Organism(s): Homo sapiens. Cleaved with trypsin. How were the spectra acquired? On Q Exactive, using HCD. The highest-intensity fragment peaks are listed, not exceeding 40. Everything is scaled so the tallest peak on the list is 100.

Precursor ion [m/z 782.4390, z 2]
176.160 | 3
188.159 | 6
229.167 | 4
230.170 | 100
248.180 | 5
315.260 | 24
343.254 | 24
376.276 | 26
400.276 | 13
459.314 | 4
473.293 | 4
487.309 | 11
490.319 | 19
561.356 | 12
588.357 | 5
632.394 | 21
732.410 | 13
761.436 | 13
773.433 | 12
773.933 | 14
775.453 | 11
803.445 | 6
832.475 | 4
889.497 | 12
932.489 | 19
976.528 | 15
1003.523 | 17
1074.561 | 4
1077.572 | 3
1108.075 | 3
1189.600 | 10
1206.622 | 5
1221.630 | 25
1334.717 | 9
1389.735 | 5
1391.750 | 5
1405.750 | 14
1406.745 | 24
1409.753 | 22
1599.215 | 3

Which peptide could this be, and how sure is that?
(tmt)-IGSTSGAEAANK(tmt) - 0.99

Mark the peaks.
y1 = 376.276, y2 = 490.319, y3 = 561.356, y4 = 632.394, y5 = 761.436, y6 = 832.475, y7 = 889.497, y8 = 976.528, y9 = 1077.572, y11 = 1221.630, b1 = 343.254, b2 = 400.276, b3 = 487.309, b4 = 588.357, b6 = 732.410, b7 = 803.445, b8 = 932.489, b9 = 1003.523, b10 = 1074.561, y2-NH3 = 473.293, a1 = 315.260, a3 = 459.314, a7 = 775.453, prec-H2O²⁺ = 773.433, prec-NH3²⁺ = 773.933, intact tag = 230.170

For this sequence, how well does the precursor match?
The calculated m/z equals 782.4408; accordingly, the error equals -2.3 ppm.

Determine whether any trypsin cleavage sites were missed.
None present.

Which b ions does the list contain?
b1, b2, b3, b4, b6, b7, b8, b9 and b10.

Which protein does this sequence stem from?
Dual E2 ubiquitin-conjugating enzyme/E3 ubiquitin-protein ligase BIRC6 (BIRC6, Q9NR09), residues 3947 to 3958.